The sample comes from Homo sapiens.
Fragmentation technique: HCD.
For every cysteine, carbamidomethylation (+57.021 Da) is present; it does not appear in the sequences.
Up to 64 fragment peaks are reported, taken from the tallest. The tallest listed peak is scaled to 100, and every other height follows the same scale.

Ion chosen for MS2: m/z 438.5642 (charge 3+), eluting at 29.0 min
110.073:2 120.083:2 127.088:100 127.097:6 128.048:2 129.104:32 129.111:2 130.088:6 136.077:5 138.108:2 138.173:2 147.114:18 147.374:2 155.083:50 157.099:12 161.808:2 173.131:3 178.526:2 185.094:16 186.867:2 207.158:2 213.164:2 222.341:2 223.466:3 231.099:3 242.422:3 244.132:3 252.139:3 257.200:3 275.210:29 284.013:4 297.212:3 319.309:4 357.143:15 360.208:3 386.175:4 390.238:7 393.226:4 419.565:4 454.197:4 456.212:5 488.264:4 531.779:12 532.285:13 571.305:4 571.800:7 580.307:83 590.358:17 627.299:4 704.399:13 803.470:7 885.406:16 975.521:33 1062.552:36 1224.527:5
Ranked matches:
- GPPSGDVNSLDKK (prob. 99%)
Theoretical neutral mass: 1312.6623 Da
Error: +6.4 ppm
Explained intensity: 83%
Backbone bonds with an ion: 9 of 12
From protein: A-kinase anchor protein 13 (AKAP13, Q12802)
Stretches of unproven order: G1-P2, G5-D6, S9-L10
Peak assignments: 147.114 [y1 +K] | 275.210 [y2 +K] | 138.108 [y2^2] | 390.238 [y3 +D] | 590.358 [y5 +SL] | 704.399 [y6 +N] | 803.470 [y7 +V] | 975.521 [y9 +GD] | 488.264 [y9^2] | 1062.552 [y10 +S] | 531.779 [y10^2] | 580.307 [y11^2 +P] | 155.083 [b2 +GP] | 252.139 [b3 +P] | 129.104 [y1-18] | 130.088 [y1-17] | 257.200 [y2-18] | 571.305 [y11-18^2] | 127.088 [a2] | 157.099 [int PS-28] | 185.094 [int PS] | 244.132 [int DK] | 357.143 [int PSGD] | 454.197 [int PPSGD] | 456.212 [int PSGDV] | 532.285 [y10^2 M+1]